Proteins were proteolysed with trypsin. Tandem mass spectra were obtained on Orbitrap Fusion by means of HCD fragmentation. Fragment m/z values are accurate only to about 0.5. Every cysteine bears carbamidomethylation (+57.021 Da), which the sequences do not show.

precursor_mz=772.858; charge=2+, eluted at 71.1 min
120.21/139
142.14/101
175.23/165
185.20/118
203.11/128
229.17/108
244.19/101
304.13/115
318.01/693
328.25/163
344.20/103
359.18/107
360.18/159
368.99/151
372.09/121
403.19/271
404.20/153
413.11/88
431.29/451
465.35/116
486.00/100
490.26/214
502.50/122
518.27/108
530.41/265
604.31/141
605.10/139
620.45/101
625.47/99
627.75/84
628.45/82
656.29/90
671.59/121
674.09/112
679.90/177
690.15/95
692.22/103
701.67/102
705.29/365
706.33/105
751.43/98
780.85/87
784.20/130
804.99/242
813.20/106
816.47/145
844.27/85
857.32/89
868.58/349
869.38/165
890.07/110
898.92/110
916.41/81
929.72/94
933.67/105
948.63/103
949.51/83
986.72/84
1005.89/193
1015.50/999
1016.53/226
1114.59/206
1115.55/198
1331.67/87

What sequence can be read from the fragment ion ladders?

Precursor m/z 772.858 at 2+ works out to 1543.701 Da neutral mass.

The y ions, taken from the C-terminus, build up from water plus a proton (19.018):
y1 175.23: +156.21 = R
y ion 490.26: +315.03 = a mass that would fit E + W
y ion 604.31: +114.05 = N
y ion 705.29: +100.98 = T
y ion 868.58: +163.29 = Y
y ion 1015.50: +146.92 = F
y ion 1114.59: +99.09 = V
Whole peptide (MH+) minus the last y ion: 430.12 = a gap that this step does not resolve

The b ladder begins at 1.007 (a proton) and is read from the N-terminus:
b2 203.11: +202.10 = a mass that would fit A + M, or D + S, or T + T
b3 318.01: +114.90 = D
b4 431.29: +113.28 = L/I
b5 530.41: +99.12 = V

That gives <202.10>DLVFYTN<315.03>R; these steps do not settle the rest. Any L could be I.

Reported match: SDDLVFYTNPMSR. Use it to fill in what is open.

202.10 = SD (calculated 202.059)
315.03 = PMS (calculated 315.125)
Total: 1543.698 Da calculated, 1543.701 Da from the precursor.

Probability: 99%
Explained peaks:
120.21: imm(F)
175.23: y1
185.20: b2-H2O
203.11: b2
244.19: y2-H2O
318.01: b3
403.19: a4
413.11: b4-H2O
431.29: b4
490.26: y4
530.41: b5
604.31: y5
705.29: y6
706.33: y6 isotope
868.58: y7
1015.50: y8
1016.53: y8 isotope
1114.59: y9